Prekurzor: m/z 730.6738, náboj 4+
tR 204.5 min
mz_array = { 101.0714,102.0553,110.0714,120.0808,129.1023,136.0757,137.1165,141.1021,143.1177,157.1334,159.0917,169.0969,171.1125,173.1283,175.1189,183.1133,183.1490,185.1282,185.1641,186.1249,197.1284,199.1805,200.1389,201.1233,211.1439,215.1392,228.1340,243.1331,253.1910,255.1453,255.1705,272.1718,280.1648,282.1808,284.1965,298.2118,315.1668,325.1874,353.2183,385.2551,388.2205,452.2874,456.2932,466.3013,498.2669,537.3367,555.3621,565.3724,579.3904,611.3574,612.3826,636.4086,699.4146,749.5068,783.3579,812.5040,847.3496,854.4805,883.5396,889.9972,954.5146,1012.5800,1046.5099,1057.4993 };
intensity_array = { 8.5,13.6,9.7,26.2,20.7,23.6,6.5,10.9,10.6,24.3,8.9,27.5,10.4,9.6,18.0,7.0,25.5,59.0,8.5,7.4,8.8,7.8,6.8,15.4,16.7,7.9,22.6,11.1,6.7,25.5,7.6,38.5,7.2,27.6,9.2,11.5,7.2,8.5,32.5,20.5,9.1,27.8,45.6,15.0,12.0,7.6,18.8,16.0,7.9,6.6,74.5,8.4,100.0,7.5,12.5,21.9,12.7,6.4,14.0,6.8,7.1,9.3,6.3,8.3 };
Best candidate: LALPAIAVIGDQSSGKSSVLEALSGVALPR, 99%
Modified residues: none | Monoisotopic mass: 2918.6441 Da | Intensity explained: 76% | Measured neutral mass: 2918.666 Da
Labelled peaks:
y7	699.4146
y6	612.3826
b2	185.1282
y4	456.2932
y2	272.1718
int(ALPA)	353.2183
int(PAIAV)	452.2874
int(ALP)	282.1808
int(PA)	169.0969
y2-NH3	255.1453
int(LP-CO)	183.1490
a2	157.1334
int(GVA)	228.1340
y8	812.5040
y3	385.2551
y5	555.3621
y1	175.1189
int(LP)	211.1439
int(PAIAVI)	565.3724
int(LS)	201.1233
b5	466.3013
y9	883.5396
immonium E	102.0553
b3	298.2118
int(LE)	243.1331
int(PA-CO)	141.1021
int(AV-CO)	143.1177
int(AV)	171.1125
int(LS-CO)	173.1283
y10	1012.5800
int(IAV)	284.1965
immonium Q	101.0714
int(LE-CO)	215.1392
b6	579.3904
int(GK)	186.1249
int(SGVA)	315.1668
int(LS-H2O)	183.1133

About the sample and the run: The sample derives from Homo sapiens. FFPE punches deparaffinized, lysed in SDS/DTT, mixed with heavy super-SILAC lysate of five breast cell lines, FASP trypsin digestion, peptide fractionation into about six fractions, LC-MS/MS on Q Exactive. Sample conditions: material: breast tumour tissue (FFPE) spiked with super-SILAC mix. How were the ions fragmented? By HCD.